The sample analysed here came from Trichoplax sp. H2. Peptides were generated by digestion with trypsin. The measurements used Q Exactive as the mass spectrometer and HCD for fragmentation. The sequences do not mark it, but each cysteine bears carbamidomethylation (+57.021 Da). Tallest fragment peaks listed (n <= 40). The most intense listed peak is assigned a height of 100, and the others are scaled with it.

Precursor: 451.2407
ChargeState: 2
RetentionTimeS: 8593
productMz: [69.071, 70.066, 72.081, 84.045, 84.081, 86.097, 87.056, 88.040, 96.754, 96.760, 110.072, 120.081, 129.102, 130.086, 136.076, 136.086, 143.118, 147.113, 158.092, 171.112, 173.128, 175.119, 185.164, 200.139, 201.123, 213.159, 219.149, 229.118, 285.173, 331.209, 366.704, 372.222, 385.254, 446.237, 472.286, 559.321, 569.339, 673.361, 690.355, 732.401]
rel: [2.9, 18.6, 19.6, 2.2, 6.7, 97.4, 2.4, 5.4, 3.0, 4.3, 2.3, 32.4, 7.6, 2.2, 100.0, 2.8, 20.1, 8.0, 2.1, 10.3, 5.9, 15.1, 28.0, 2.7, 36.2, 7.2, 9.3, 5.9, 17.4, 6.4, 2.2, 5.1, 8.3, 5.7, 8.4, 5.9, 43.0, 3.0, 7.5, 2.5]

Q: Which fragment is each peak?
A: imm V = 72.081 | imm L/I = 86.097 | imm N = 87.056 | a1 = 88.040 | y1-NH3 = 158.092 | y1 = 175.119 | a2 = 201.123 | b2 = 229.118 | y3 = 331.209 | y4 = 446.237 | y5 = 559.321 | y6 = 673.361

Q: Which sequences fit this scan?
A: DINLDVGR (high)
Probable second peptide in the scan: GLYPSPLR (2+), giving b2 = 171.112 | y3 = 385.254 | y4 = 472.286 | y5 = 569.339 | y6 = 732.401